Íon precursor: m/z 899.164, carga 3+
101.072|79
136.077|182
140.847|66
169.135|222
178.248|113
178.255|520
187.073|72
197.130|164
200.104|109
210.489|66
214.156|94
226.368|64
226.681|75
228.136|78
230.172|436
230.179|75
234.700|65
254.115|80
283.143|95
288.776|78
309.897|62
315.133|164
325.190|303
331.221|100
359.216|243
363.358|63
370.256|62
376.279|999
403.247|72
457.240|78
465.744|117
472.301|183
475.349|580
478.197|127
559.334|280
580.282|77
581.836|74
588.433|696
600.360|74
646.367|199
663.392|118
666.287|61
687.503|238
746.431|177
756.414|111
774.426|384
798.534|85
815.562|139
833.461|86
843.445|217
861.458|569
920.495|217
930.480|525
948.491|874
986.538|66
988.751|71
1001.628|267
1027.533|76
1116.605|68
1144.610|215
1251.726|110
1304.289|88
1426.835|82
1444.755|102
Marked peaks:
376.279  y1 +K(tmt)
475.349  y2 +V
588.433  y3 +L
687.503  y4 +V
815.562  y5 +Q
1001.628  y7 +GE
1251.726  y9 +SY
359.216  b1 +(tmt)-E
472.301  b2 +L
559.334  b3 +S
646.367  b4 +S
774.426  b5 +Q
861.458  b6 +S
948.491  b7 +S
1144.610  b9 +PV
1444.755  b12 +QAT
798.534  y5-NH3
756.414  b5-H2O
843.445  b6-H2O
930.480  b7-H2O
1027.533  b8-H2O
331.221  a1
746.431  a5
833.461  a6
920.495  a7
169.135  internal PV-CO
187.073  internal GE
197.130  internal PV
200.104  internal QA
228.136  internal VQ
315.133  internal GEQ
325.190  internal PVQ
478.197  internal YGEQ
101.072  imm(Q)
136.077  imm(Y)
230.172  whole tag
Putative peptide: (tmt)-ELSSQSSPVQATSYGEQVLVK(tmt)
Reliability: 99%
Intensity explained: 79%
Cleavages seen: 15 of 20
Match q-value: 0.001
Source protein: Tetratricopeptide repeat protein (Dhaf_3013, B8FYW3)
Protein positions: 228-248
Taxon: Desulfitobacterium hafniense

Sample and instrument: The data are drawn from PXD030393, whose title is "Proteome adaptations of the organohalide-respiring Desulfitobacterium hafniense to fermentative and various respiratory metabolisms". The specimen is from Desulfitobacterium hafniense DCB-2. Sample details: strain: DCB-2; material: cells; extract: OFF-Gel peptide fraction; fraction: 02. The proteins had been digested by trypsin. Run on Orbitrap Fusion Lumos, fragmented with HCD.